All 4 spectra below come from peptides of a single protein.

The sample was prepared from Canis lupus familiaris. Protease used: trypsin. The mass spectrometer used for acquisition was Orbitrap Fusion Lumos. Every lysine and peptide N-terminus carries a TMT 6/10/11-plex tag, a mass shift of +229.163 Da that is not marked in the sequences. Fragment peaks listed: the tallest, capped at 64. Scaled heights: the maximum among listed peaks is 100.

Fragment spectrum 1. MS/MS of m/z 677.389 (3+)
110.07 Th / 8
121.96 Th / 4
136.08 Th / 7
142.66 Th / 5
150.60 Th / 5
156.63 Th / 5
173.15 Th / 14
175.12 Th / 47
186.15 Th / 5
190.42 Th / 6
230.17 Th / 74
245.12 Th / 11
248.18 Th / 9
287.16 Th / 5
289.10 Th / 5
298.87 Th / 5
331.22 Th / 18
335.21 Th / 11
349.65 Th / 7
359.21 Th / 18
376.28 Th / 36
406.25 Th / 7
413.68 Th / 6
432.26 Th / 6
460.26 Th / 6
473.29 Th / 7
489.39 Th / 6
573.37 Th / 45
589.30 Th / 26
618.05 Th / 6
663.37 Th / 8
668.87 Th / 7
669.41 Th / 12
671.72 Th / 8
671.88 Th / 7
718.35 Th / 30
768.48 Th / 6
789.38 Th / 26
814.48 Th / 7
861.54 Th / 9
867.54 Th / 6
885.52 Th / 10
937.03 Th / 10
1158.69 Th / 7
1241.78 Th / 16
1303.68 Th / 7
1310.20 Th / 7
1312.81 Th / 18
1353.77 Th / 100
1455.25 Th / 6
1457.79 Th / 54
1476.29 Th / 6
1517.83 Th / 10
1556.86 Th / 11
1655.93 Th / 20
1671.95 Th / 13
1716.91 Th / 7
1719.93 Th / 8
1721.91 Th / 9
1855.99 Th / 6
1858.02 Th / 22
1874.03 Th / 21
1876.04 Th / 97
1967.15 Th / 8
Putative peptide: ETEEAPVKDVVLSR, 99%
Explained peaks:
  175.12 y_1
  573.37 y_5
  1241.78 y_9
  1312.81 y_10
  1671.95 y_13
  359.21 b_1
  460.26 b_2
  589.30 b_3
  718.35 b_4
  789.38 b_5
  671.88 b_8(2+)
  1457.79 b_9
  1556.86 b_10
  1655.93 b_11
  245.12 y_2-17
  663.37 b_8-17(2+)
  331.22 a_1
  432.26 a_2
  671.72 precursor-17(3+)
  669.41 internal PVKD
  768.48 internal PVKDV
  230.17 tag ion

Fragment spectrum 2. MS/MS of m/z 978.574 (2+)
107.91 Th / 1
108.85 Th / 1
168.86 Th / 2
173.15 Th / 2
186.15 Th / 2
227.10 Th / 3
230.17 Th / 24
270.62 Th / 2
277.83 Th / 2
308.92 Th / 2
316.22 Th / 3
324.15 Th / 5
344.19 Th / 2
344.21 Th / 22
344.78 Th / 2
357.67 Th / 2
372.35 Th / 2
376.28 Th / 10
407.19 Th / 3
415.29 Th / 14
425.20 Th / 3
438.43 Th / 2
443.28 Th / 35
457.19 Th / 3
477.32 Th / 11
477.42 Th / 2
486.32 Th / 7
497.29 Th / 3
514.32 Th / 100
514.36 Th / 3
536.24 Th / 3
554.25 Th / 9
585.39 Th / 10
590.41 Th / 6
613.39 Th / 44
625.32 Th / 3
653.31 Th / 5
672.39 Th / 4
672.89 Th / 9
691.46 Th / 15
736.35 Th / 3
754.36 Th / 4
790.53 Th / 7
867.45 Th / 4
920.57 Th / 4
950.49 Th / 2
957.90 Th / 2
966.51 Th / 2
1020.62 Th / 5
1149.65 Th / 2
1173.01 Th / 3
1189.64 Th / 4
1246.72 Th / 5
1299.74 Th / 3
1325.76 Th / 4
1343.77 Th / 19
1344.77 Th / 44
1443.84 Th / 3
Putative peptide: NVAVPPETEVTLTK, 99%
Explained peaks:
  376.28 y_1
  477.32 y_2
  590.41 y_3
  691.46 y_4
  790.53 y_5
  1020.62 y_7
  1149.65 y_8
  1246.72 y_9
  1343.77 y_10
  672.39 y_10(2+)
  344.21 b_1
  443.28 b_2
  514.32 b_3
  613.39 b_4
  1325.76 y_10-18
  497.29 b_3-17
  316.22 a_1
  415.29 a_2
  486.32 a_3
  585.39 a_4
  227.10 internal PE
  324.15 internal PPE
  425.20 internal PPET
  457.19 internal PETE
  554.25 internal PPETE
  653.31 internal PPETEV
  230.17 tag ion

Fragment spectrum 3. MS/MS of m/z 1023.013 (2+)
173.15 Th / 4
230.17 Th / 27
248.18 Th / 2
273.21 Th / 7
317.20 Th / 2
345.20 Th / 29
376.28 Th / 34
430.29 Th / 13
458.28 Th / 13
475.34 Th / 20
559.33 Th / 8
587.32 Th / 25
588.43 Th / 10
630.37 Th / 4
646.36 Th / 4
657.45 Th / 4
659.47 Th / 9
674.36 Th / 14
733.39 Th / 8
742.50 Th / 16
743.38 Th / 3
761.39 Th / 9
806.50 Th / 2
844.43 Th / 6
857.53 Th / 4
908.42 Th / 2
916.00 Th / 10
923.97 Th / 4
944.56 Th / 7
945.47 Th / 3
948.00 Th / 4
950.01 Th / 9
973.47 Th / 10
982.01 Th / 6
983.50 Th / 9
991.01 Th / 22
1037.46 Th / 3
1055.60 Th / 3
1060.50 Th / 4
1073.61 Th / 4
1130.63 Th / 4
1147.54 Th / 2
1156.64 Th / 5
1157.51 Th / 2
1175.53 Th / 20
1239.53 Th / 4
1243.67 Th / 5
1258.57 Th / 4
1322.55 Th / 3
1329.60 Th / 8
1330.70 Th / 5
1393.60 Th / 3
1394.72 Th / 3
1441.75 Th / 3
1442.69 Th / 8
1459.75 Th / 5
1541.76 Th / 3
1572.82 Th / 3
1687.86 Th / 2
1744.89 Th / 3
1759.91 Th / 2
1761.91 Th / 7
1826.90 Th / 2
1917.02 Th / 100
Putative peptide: DIESSM[+15.9949]ESDM[+15.9949]ALVK, 99%
Explained peaks:
  376.28 y_1
  475.34 y_2
  588.43 y_3
  659.47 y_4
  806.50 y_5
  345.20 b_1
  458.28 b_2
  587.32 b_3
  674.36 b_4
  761.39 b_5
  908.42 b_6
  1037.46 b_7
  1239.53 b_9
  742.50 y_5-64
  857.53 y_6-64
  944.56 y_7-64
  1073.61 y_8-64
  743.38 b_5-18
  844.43 b_6-64
  973.47 b_7-64
  1060.50 b_8-64
  1175.53 b_9-64
  1322.55 b_10-64
  1393.60 b_11-64
  317.20 a_1
  430.29 a_2
  559.33 a_3
  646.36 a_4
  733.39 a_5
  991.01 precursor-64(2+)
  230.17 tag ion

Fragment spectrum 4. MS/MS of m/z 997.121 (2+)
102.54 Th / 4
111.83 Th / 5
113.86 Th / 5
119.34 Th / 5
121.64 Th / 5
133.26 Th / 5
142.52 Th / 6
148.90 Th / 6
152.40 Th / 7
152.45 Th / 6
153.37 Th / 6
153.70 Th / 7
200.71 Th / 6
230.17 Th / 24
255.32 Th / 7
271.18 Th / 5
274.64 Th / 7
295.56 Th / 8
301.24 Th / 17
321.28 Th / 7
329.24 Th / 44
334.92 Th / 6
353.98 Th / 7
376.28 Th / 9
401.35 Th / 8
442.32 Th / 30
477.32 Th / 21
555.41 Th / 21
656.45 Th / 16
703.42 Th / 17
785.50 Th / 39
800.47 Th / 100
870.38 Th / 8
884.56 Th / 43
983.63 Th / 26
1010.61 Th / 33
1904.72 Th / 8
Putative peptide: VILTEVVPLPPETK, 99%
Explained peaks:
  376.28 y_1
  477.32 y_2
  703.42 y_4
  800.47 y_5
  1010.61 y_7
  329.24 b_1
  442.32 b_2
  555.41 b_3
  656.45 b_4
  785.50 b_5
  884.56 b_6
  983.63 b_7
  301.24 a_1
  230.17 tag ion

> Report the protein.
Microtubule-associated protein (MAP4, A0A8C0P3H4).